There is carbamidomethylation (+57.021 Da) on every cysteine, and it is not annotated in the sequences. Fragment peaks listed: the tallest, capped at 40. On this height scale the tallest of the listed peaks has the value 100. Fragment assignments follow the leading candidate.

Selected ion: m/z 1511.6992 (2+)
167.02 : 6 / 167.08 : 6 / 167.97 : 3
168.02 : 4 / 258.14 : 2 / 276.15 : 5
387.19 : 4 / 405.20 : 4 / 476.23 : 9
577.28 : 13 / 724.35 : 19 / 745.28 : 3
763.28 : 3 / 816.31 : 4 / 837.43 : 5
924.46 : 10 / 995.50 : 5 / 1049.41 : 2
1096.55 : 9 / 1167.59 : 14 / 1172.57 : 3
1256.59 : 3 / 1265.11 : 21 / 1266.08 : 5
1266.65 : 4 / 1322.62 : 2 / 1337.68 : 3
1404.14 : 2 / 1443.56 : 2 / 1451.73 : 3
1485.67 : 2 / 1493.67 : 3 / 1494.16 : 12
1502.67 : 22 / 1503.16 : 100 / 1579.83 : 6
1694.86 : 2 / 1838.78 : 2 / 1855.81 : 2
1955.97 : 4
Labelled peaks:
  276.15 y2 +EK
  405.20 y3 +E
  476.23 y4 +A
  577.28 y5 +T
  724.35 y6 +F
  837.43 y7 +I
  924.46 y8 +S
  995.50 y9 +A
  1096.55 y10 +T
  1167.59 y11 +A
  1266.65 y12 +V
  1337.68 y13 +A
  1451.73 y14 +N
  1579.83 y15 +K
  1694.86 y16 +D
  1955.97 y19 +GGF
  1172.57 y23 2+
  1265.11 y25 2+ +GQ
  1322.62 y26 2+ +D
  1404.14 y27 2+ +Y
  1443.56 b14
  1855.81 b18
  258.14 y2-H2O
  387.19 y3-H2O
  1256.59 y25-NH3 2+
  763.28 b7-NH3
  1049.41 b10-H2O
  1838.78 b18-NH3
Assignment: QSYDGQTASEGGFDKNAVATASIFTAEEK (0.99)
Modifications: none
Chemical formula: C129H196N34O50
Calculated mass: 3021.3840 Da
Explained intensity: 50%
Bond coverage: 20 of 28
Neutral mass: 3021.384 Da
Order not fixed by the main ion series: Q1-S2, G5-Q6, T7-E10, G11-F13, E28-K29

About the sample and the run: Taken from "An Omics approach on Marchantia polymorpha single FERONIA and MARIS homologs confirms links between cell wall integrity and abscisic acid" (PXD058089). This sample is of Marchantia polymorpha origin. Sample conditions: run type: fraction series; material: thallus with rhizoids; pooled conditions: Tak-1, Tak-2, Mpfer-1, Mpmri-1; extract: strong cation exchange fractionation; fraction: SCX fraction 5. Peptides were produced with trypsin as the protease. The measurements used Q Exactive Plus as the mass spectrometer and HCD for fragmentation.